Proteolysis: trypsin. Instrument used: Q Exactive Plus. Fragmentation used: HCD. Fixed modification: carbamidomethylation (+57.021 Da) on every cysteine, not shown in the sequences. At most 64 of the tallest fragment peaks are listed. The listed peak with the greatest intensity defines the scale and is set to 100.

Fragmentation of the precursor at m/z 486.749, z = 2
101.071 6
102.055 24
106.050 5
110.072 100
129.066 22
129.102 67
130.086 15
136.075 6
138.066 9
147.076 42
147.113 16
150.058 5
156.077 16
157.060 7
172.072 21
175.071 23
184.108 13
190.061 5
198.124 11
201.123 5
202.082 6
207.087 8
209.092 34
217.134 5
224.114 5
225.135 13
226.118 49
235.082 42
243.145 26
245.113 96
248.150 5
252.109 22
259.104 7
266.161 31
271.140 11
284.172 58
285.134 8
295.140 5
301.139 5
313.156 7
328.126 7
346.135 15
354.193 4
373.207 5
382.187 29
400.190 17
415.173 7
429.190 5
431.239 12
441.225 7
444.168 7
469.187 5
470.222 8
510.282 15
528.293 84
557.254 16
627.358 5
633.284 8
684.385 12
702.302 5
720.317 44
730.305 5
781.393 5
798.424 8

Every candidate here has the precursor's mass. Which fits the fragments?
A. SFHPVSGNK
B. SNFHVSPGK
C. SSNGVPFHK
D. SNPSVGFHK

C = SSNGVPFHK.

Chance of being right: 0.99
Interpreted peaks:
- 147.11: y1 +K
- 284.17: y2 +H
- 431.24: y3 +F
- 528.29: y4 +P
- 627.36: y5 +V
- 684.39: y6 +G
- 798.42: y7 +N
- 175.07: b2 +SS
- 346.14: b4 +NG
- 129.10: y1-H2O
- 130.09: y1-NH3
- 266.16: y2-H2O
- 510.28: y4-H2O
- 781.39: y7-NH3
- 157.06: b2-H2O
- 328.13: b4-H2O
- 147.08: a2
- 259.10: int SNG
- 271.14: int NGV
- 382.19: int PFH
- 110.07: imm. H